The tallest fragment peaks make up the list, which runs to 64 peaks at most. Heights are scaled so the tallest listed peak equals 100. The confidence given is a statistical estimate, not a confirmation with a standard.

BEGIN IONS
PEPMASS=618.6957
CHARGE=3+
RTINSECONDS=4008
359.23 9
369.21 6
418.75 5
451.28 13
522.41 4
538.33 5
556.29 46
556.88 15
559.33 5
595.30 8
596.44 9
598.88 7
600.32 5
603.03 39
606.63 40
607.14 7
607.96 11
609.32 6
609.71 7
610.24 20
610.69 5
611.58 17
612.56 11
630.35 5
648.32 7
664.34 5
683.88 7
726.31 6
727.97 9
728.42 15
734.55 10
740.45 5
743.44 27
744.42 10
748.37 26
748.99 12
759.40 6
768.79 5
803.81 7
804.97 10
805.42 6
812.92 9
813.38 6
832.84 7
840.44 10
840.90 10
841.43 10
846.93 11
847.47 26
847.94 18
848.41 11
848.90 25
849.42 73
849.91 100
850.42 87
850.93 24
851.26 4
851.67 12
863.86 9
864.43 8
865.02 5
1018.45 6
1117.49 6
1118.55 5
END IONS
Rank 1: [+304.2071]-K[+304.2071]VC[+57.0215]DIAAELAR (confidence 0.99)
PTMs: a TMTpro tag on the N-terminus, a TMTpro tag on K1 and carbamidomethylation on C3; Molecular formula: C68[13C]14H142N18[15N]4O23S; Calculated monoisotopic mass: 1853.0690 Da; Error: -2.0 ppm; Matched intensity: 19%; Backbone bonds with an ion: 9 of 10; Protein match: Importin-5 (IPO5, O00410); Protein's organism: Homo sapiens
Identified fragments:
- y3, 359.23
- b1++, 369.21
- b2++, 418.75
- b4++, 556.29
- y6, 630.35
- b6++, 648.32
- b7++, 683.88
- y7, 743.44
- y7 iso1, 744.42
- b8++, 748.37
- b9++, 804.97
- b10++, 840.90
- y9, 1018.45
- y10, 1117.49
- y10 iso1, 1118.55

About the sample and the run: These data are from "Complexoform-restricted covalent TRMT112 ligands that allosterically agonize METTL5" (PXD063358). The biological source of the sample is Homo sapiens. Conditions of this sample: strain: Ramos; material: cells; extract: streptavidin enrichment of probe-labelled proteins (protein-directed ABPP); method: TMT multiplex, MS3, Orbitrap; multiplexed conditions: DMSO or competitors FWG-1A, FWG-1B, FWG-2A, FWG-2B (50 µM, 3 h) followed by alkyne probes FWG-3A, FWG-3B, FWG-4A, FWG-4B (10 µM, 1 h); fraction: 08. The enzyme used for digestion was trypsin. Note that fragmentation was by CID. Fragment tolerance: 0.5 m/z.